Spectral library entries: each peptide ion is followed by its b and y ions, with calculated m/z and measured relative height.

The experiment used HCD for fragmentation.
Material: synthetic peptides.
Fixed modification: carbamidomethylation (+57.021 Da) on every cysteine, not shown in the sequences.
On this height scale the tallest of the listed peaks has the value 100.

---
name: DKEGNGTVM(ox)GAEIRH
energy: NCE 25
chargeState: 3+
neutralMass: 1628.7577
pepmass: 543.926
ms2:
  156.077: 27  # y1
  213.135: 4  # y3 2+
  244.129: 23  # b2
  277.656: 3  # y4 2+
  312.178: 13  # y2
  313.174: 9  # y5 2+
  341.685: 17  # y6 2+
  351.656: 7  # b7 2+
  373.172: 16  # b3
  401.190: 6  # b8 2+
  415.203: 89  # y7 2+
  425.262: 24  # y3
  430.193: 3  # b4
  464.737: 29  # y8 2+
  474.708: 14  # b9 2+
  503.219: 8  # b10 2+
  515.261: 4  # y9 2+
  543.772: 45  # y10 2+
  554.305: 52  # y4
  600.793: 6  # y11 2+
  603.259: 7  # b12 2+
  625.342: 17  # y5
  629.304: 41  # y12 2+
  682.363: 100  # y6
  693.825: 73  # y13 2+
  702.305: 26  # b7
  737.851: 34  # b14 2+
  801.374: 31  # b8
  829.398: 43  # y7
  928.467: 5  # y8
  948.409: 4  # b9
  1005.431: 4  # b10
  1076.468: 2  # b11
  1205.510: 3  # b12

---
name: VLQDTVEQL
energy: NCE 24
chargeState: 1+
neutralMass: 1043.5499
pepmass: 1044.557
ms2:
  213.160: 3  # b2
  260.160: 9  # y2
  341.218: 8  # b3
  389.203: 8  # y3
  456.245: 14  # b4
  488.271: 6  # y4
  557.293: 53  # b5
  589.319: 9  # y5
  656.361: 97  # b6
  704.346: 11  # y6
  785.404: 83  # b7
  832.405: 24  # y7
  913.463: 100  # b8

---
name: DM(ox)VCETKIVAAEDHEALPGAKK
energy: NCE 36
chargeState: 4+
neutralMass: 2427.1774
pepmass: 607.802
ms2:
  147.113: 57  # y1
  250.663: 6  # y5 2+
  263.070: 95  # b2
  275.208: 25  # y2
  346.245: 3  # y3
  362.138: 16  # b3
  403.266: 10  # y4
  440.681: 3  # b7 2+
  475.775: 30  # y9 2+
  497.223: 3  # b8 2+
  500.319: 100  # y5
  522.169: 4  # b4
  533.288: 17  # y10 2+
  593.332: 6  # y17 3+
  597.809: 13  # y11 2+
  613.403: 14  # y6
  633.328: 31  # y12 2+
  636.346: 3  # y18 3+
  651.211: 4  # b5
  668.846: 80  # y13 2+
  689.690: 42  # y19 3+
  718.381: 60  # y14 2+
  722.712: 40  # y20 3+
  774.923: 20  # y15 2+
  813.483: 20  # y8
  838.970: 4  # y16 2+
  880.354: 5  # b7
  889.494: 6  # y17 2+
  950.542: 5  # y9
  954.015: 4  # y18 2+
  993.438: 6  # b8
  1065.569: 3  # y10
  1194.611: 3  # y11

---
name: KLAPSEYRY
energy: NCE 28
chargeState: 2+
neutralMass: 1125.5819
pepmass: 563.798
ms2:
  182.081: 1  # y1
  242.186: 15  # b2
  313.223: 30  # b3
  338.182: 1  # y2
  359.164: 1  # y5 2+
  407.690: 15  # y6 2+
  410.276: 1  # b4
  443.209: 15  # y7 2+
  473.261: 4  # b8 2+
  497.308: 1  # b5
  501.246: 14  # y3
  626.351: 5  # b6
  630.288: 2  # y4
  717.320: 7  # y5
  789.414: 1  # b7
  814.373: 100  # y6
  885.410: 92  # y7
  998.494: 41  # y8

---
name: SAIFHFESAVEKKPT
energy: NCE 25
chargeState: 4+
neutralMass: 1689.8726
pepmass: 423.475
ms2:
  120.066: 1  # y1
  159.076: 16  # b2
  217.118: 6  # y2
  237.158: 1  # y4 2+
  272.160: 1  # b3
  278.648: 1  # b5 2+
  301.679: 1  # y5 2+
  345.213: 2  # y3
  351.213: 3  # y6 2+
  379.205: 1  # y10 3+
  386.732: 1  # y7 2+
  416.703: 1  # b7 2+
  419.229: 3  # b4
  424.891: 22  # y11 3+
  430.248: 3  # y8 2+
  460.219: 1  # b8 2+
  473.308: 3  # y4
  473.914: 39  # y12 3+
  494.769: 3  # y9 2+
  511.608: 100  # y13 3+
  524.612: 1  # b14 3+
  535.287: 36  # y14 3+
  568.303: 12  # y10 2+
  602.351: 6  # y5
  636.833: 19  # y11 2+
  701.419: 2  # y6
  710.367: 10  # y12 2+
  832.399: 3  # b7
  859.488: 1  # y8
  988.531: 1  # y9
  1135.599: 1  # y10

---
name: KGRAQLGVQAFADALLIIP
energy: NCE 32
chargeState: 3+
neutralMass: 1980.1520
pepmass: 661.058
ms2:
  116.071: 68  # y1
  229.155: 19  # y2
  469.780: 2  # b9 2+
  505.299: 5  # b10 2+
  541.320: 2  # b5
  578.833: 6  # b11 2+
  614.352: 4  # b12 2+
  654.405: 2  # b6
  671.865: 23  # b13 2+
  707.383: 65  # b14 2+
  711.426: 3  # b7
  763.926: 100  # b15 2+
  810.494: 4  # b8
  820.468: 91  # b16 2+
  877.010: 28  # b17 2+
  933.552: 2  # b18 2+
  938.553: 4  # b9
  1009.590: 3  # b10
  1156.659: 1  # b11
  1227.696: 1  # b12